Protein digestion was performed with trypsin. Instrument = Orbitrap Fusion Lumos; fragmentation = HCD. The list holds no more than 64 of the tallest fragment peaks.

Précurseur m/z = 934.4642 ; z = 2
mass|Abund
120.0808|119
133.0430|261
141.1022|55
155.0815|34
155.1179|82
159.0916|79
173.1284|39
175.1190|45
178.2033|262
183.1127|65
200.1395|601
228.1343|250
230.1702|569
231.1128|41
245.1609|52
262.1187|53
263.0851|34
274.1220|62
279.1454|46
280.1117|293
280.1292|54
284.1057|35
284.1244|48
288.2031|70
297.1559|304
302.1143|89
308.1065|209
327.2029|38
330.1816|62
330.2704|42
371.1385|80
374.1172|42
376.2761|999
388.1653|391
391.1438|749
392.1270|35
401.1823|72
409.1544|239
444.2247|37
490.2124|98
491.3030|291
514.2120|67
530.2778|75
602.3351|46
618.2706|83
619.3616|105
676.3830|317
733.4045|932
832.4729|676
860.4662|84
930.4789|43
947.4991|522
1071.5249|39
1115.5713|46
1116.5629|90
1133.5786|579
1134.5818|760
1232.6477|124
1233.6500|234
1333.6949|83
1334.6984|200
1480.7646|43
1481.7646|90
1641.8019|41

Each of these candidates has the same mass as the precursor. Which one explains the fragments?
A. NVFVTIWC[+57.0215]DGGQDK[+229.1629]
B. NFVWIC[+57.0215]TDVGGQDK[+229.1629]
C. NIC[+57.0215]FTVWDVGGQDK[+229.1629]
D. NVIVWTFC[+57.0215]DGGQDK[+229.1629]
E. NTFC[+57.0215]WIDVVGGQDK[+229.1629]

The answer is NIC[+57.0215]FTVWDVGGQDK[+229.1629], option C.

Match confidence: firm
Marked peaks: imm(F) = 120.0808, imm(C(cam)) = 133.0430, imm(W) = 159.0916, a_2 = 200.1395, b_2 = 228.1343, whole tag = 230.1702, IC[+57.0215] internal = 274.1220, C[+57.0215]F-CO internal = 280.1117, WD internal = 302.1143, C[+57.0215]F internal = 308.1065, b_3-NH3 = 371.1385, y_1 = 376.2761, b_3 = 388.1653, C[+57.0215]FT-H2O internal = 391.1438, VWD internal = 401.1823, C[+57.0215]FT internal = 409.1544, y_2 = 491.3030, y_3-NH3 = 602.3351, b_5-H2O = 618.2706, y_3 = 619.3616, y_4 = 676.3830, y_5 = 733.4045, y_6 = 832.4729, y_7-NH3 = 930.4789, y_7 = 947.4991, y_8-H2O = 1115.5713, y_8-NH3 = 1116.5629, y_8 = 1133.5786, y_8 isotope = 1134.5818, y_9 = 1232.6477, y_10 = 1333.6949, y_11 = 1480.7646